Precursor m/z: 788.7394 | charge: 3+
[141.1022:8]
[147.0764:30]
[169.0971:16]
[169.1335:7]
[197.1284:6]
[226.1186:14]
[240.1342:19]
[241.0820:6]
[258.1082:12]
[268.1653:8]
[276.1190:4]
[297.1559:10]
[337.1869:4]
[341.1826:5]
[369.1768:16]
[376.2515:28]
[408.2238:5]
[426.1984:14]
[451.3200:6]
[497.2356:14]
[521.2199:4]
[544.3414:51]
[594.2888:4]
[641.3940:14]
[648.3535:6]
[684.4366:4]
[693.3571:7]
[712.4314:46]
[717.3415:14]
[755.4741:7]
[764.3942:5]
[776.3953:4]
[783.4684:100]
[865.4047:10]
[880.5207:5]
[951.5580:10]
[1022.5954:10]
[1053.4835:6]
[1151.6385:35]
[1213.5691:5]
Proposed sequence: [TMTpro]-APAPAAPAAEPQAEAPVASSEQ (99%)
Chemical formula: C96[13C]7H163N25[15N]2O36; Monoisotopic mass: 2363.1930 Da; Precursor error: +1.4 ppm; Share of listed intensity explained: 91%; Backbone bonds with an ion: 13 of 21; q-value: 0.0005; Protein: Brain acid soluble protein 1 (Basp1, Q05175); Residues: 193-214; Protein's organism: Rattus norvegicus; Measured neutral mass: 2363.196 Da; Peptide ends: one end was not made by the enzyme
Peaks accounted for: 141.1022 -> int. PA-CO; 147.0764 -> y1; 169.0971 -> int. PA; 169.1335 -> int. PV-CO; 197.1284 -> int. PV; 226.1186 -> int. PQ; 240.1342 -> int. APA; 258.1082 -> y2-H2O; 268.1653 -> int. APV; 276.1190 -> y2; 297.1559 -> int. PQA; 337.1869 -> int. PAPA; 369.1768 -> int. PAAE; 376.2515 -> b1; 408.2238 -> int. PAPAA; 426.1984 -> int. AEPQ; 497.2356 -> int. PQAEA; 521.2199 -> y5; 544.3414 -> b3; 594.2888 -> int. PAAEPQ; 641.3940 -> b4; 684.4366 -> a5; 712.4314 -> b5; 717.3415 -> y7; 755.4741 -> a6; 783.4684 -> b6; 880.5207 -> b7; 951.5580 -> b8; 1022.5954 -> b9; 1151.6385 -> b10; 1213.5691 -> y12

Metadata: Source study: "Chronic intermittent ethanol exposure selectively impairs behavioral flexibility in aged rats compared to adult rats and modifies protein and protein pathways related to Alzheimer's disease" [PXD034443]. The sample analysed here came from Rattus norvegicus. Sample conditions: material: hippocampus; time: aged (70 weeks old at start); tmt mix: ethanol gavage and water gavage rats; fraction: 10. Protease used: trypsin. Acquisition was done on Q Exactive HF.